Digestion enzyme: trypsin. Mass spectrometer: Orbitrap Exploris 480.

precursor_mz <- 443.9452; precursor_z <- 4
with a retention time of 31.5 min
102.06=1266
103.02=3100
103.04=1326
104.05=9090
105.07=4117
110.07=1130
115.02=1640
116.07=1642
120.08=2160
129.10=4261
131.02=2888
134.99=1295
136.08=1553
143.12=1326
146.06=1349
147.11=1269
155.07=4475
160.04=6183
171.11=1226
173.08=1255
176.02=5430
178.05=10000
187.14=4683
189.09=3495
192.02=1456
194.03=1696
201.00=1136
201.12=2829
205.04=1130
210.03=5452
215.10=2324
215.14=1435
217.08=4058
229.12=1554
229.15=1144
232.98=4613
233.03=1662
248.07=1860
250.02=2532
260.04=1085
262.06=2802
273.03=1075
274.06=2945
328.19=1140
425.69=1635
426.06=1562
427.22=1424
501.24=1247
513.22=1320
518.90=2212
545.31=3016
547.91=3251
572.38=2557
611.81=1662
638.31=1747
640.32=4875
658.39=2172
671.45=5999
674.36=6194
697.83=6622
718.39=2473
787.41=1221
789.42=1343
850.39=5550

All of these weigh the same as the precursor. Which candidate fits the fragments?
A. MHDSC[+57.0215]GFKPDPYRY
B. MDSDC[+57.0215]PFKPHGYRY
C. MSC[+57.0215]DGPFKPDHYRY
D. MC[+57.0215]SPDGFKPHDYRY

C: MSC[+57.0215]DGPFKPDHYRY.

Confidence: 0.99
Fragment annotation:
104.05  Imm-M
110.07  Imm-H
120.08  Imm-F
136.08  Imm-Y
425.69  y6²⁺
427.22  y10³⁺
501.24  y3
518.90  y12³⁺
547.91  y13³⁺
611.81  y9²⁺
638.31  y4
640.32  y10²⁺
697.83  y11²⁺
850.39  y6